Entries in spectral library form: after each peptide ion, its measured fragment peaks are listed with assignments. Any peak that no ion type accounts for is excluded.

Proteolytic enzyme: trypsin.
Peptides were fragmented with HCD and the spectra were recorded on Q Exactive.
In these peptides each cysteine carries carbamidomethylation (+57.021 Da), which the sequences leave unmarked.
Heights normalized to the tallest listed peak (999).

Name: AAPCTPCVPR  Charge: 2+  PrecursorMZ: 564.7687
- 628.3239 : 999 "y5"
- 729.3687 : 698 "y6"
- 493.7296 : 669 "y8²⁺"
- 258.0900 : 549 "int(PC)"
- 889.3998 : 469 "y7"
- 230.0958 : 300 "int(PC-CO)"
- 115.0868 : 254 "a2"
- 356.1838 : 225 "y6-H2O²⁺"
- 359.1391 : 175 "int(PCT)"
- 986.4562 : 161 "y8"
- 272.1708 : 102 "y2"
- 314.6657 : 64 "y5²⁺"
- 143.0811 : 51 "b2"
- 175.1181 : 51 "y1"
Certainty: 99%

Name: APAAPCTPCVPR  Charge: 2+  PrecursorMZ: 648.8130
- 986.4581 : 999 "y8"
- 240.1351 : 683 "b3"
- 493.7302 : 378 "y8²⁺"
- 141.1018 : 199 "a2"
- 283.1772 : 188 "a4"
- 169.0977 : 148 "b2"
- 628.3221 : 142 "y5"
- 1057.4851 : 123 "y9"
- 311.1731 : 118 "b4"
- 272.1718 : 111 "y2"
- 889.3976 : 106 "y7"
Certainty: 99%

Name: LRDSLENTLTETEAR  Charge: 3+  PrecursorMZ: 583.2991
- 706.3342 : 999 "y6"
- 714.3773 : 408 "b6"
- 476.2498 : 281 "y4"
- 828.4105 : 239 "b7"
- 246.1560 : 152 "y2"
- 605.2898 : 145 "y5"
- 901.4670 : 140 "a8"
- 929.4658 : 112 "b8"
- 585.3339 : 111 "b5"
- 911.4531 : 108 "b8-H2O"
- 819.4097 : 100 "y7"
- 175.1193 : 91 "y1"
Certainty: 99%